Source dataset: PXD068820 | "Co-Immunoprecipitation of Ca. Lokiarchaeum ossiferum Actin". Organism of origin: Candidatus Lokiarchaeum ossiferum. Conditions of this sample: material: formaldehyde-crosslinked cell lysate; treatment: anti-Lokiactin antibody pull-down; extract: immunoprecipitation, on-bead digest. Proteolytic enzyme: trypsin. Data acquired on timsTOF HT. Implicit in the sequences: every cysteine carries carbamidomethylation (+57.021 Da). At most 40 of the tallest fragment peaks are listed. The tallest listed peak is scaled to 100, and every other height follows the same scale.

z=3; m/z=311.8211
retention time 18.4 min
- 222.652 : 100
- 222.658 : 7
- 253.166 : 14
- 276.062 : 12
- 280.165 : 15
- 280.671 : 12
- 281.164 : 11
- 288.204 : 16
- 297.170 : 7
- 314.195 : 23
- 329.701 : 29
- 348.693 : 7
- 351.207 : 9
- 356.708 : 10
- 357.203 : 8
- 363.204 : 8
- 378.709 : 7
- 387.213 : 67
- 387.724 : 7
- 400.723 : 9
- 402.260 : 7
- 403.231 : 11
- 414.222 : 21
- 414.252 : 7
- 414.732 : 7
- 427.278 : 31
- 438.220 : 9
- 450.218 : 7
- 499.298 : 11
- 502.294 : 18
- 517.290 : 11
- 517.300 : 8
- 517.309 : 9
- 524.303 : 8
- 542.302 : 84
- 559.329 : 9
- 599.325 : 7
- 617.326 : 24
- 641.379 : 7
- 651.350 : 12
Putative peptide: CDVDLRR (95%)
Modifications: only the fixed ones; Formula: C36H64N14O13S; Calculated monoisotopic mass: 932.4498 Da; Intensity explained: 43%; Bonds covered: 4 of 6; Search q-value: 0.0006; Cleavage: one end was not made by the enzyme; Order taken from the database: L5-R7
Marked peaks: 222.66 (y3++) | 276.06 (b2) | 280.17 (y4++) | 314.20 (y2-NH3) | 329.70 (y5++) | 378.71 (y6-NH3++) | 387.21 (y6++) | 427.28 (y3-NH3) | 542.30 (y4-NH3) | 559.33 (y4) | 641.38 (y5-NH3)